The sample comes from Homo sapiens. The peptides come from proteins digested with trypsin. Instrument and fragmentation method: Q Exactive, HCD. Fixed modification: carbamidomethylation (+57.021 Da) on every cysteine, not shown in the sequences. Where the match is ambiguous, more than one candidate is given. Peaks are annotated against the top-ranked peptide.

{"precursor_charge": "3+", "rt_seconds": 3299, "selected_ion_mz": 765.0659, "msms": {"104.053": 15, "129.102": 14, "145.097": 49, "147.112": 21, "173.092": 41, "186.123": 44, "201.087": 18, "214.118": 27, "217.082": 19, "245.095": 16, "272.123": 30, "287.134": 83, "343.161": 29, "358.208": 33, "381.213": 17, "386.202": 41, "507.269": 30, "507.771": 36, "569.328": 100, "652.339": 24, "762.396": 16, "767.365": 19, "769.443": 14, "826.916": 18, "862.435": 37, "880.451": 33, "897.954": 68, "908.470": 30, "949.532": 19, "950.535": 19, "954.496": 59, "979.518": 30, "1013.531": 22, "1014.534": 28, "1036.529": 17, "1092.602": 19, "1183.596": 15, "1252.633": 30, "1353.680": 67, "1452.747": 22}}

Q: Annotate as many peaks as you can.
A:
129.102,y1-H2O
145.097,a2
147.112,y1
173.092,b2
186.123,internal NV-CO
201.087,internal AE
214.118,internal NV
272.123,internal AAE
287.134,b3
343.161,internal AAEA
358.208,a4
381.213,y3
386.202,b4
652.339,y5
762.396,y13++
767.365,y6
826.916,y14++
862.435,y15++
880.451,y7
897.954,y16++
954.496,y17++
979.518,y8
1092.602,y9
1252.633,y10
1353.680,y11
1452.747,y12

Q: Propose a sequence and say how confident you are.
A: TANVIAAEAVTCLVIDRDSFK 99%